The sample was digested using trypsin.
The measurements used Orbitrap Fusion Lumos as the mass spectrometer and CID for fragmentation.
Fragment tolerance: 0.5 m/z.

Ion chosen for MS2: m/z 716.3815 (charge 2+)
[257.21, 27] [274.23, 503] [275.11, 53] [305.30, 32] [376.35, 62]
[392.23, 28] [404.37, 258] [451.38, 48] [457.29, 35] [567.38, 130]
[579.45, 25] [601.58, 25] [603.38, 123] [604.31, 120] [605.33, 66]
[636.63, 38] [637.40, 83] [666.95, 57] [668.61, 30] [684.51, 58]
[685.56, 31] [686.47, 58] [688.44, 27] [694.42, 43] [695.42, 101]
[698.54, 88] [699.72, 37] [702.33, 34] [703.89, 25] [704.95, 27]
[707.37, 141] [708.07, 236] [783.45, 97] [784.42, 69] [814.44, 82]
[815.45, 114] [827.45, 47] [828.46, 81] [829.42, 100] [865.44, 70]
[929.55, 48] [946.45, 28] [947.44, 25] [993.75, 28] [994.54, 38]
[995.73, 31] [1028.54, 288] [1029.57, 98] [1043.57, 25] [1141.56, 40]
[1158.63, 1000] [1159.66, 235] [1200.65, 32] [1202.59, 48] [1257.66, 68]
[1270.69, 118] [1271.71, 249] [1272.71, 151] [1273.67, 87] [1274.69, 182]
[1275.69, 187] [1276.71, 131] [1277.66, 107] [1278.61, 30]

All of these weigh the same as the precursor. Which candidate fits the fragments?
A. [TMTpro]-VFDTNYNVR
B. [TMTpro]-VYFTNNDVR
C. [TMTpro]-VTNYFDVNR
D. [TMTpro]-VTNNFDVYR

B: [TMTpro]-VYFTNNDVR.

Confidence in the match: 99%
Peak assignments:
* 257.21 = y2-NH3+
* 274.23 = y2+
* 376.35 = a1+
* 404.37 = b1+
* 567.38 = b2+
* 686.47 = a3+
* 707.37 = precursor-H2O++
* 815.45 = b4+
* 865.44 = y7+
* 929.55 = b5+
* 1028.54 = y8+
* 1029.57 = y8+ M+1
* 1043.57 = b6+
* 1141.56 = b7-NH3+
* 1158.63 = b7+
* 1159.66 = b7+ M+1
* 1257.66 = b8+